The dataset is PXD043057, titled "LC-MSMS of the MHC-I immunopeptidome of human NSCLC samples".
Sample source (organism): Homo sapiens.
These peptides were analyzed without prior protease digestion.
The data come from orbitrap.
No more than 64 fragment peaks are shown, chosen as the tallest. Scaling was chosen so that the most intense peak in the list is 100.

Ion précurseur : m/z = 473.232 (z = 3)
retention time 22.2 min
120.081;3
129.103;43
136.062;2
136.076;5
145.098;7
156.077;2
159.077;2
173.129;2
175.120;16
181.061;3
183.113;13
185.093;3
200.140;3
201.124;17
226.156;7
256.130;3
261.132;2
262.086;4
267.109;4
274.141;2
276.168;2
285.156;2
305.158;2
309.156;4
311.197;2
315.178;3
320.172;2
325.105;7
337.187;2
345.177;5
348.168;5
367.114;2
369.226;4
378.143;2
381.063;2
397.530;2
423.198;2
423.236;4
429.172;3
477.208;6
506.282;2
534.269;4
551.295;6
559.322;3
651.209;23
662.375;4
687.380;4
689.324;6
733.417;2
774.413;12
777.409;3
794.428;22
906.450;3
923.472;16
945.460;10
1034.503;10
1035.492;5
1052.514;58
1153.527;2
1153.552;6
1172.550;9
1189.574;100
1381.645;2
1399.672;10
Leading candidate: EVHEESRQFTR
Match confidence: 99%
Competing matches: none in contention
Monoisotopic mass: 1416.6746 Da
Bonds covered: 8 of 10
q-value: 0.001
Order taken from the database: E1-V2, S6-R7
Ion assignments: 120.081 -> immonium F, 175.120 -> y1, 201.124 -> a2, 267.109 -> internal HE, 276.168 -> y2, 348.168 -> b3-18, 423.236 -> y3, 477.208 -> b4-18, 534.269 -> y4-17, 551.295 -> y4, 777.409 -> y6-17, 794.428 -> y6, 906.450 -> y7-17, 923.472 -> y7, 1034.503 -> y8-18, 1035.492 -> y8-17, 1052.514 -> y8, 1172.550 -> y9-17, 1189.574 -> y9